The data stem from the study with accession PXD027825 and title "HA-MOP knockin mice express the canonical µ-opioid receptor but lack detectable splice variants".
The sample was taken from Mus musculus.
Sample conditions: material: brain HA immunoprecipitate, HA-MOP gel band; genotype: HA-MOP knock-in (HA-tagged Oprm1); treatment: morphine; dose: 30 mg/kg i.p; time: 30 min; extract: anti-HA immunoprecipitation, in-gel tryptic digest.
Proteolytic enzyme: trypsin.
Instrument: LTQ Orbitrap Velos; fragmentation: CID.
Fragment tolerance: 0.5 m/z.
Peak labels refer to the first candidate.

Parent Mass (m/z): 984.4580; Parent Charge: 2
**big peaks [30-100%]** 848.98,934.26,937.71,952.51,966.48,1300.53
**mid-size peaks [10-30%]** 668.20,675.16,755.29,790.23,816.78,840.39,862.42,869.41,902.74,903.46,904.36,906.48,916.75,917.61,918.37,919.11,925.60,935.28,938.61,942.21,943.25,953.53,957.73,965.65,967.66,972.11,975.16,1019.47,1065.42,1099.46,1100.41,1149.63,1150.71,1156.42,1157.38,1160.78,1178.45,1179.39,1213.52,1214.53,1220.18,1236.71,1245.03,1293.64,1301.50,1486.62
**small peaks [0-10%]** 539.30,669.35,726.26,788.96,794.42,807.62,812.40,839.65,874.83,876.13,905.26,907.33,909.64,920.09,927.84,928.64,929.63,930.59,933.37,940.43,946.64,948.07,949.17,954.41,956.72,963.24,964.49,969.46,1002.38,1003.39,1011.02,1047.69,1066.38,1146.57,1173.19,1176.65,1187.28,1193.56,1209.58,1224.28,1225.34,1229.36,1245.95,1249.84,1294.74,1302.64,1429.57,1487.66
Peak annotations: 539.30: b6, 668.20: b7, 669.35: b7 13C, 675.16: y5, 755.29: b8, 790.23: y6, 794.42: b9-H2O, 812.40: b9, 848.98: y16^2, 869.41: b10, 903.46: y7, 904.36: y7 13C, 906.48: y17^2, 966.48: b11, 967.66: b11 13C, 1002.38: y8, 1065.42: b12, 1066.38: b12 13C, 1099.46: y9, 1100.41: y9 13C, 1156.42: y10, 1157.38: y10 13C, 1178.45: b13, 1179.39: b13 13C, 1213.52: y11, 1214.53: y11 13C, 1293.64: b14, 1294.74: b14 13C, 1300.53: y12, 1301.50: y12 13C, 1429.57: y13, 1486.62: y14, 1487.66: y14 13C
Candidate: VGDPLGESGGPVLDFM[+15.9949]SM[+15.9949]K (high, 99%)
Formula: C84H134N20O30S2
Monoisotopic mass: 1966.9016 Da
Mass error: -0.1 ppm
Cleavages seen: 12 of 18
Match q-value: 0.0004
Organism: Mus musculus
Precursor neutral mass: 1966.901 Da
Order taken from the database: V1-G2, P4-L5, F15-K19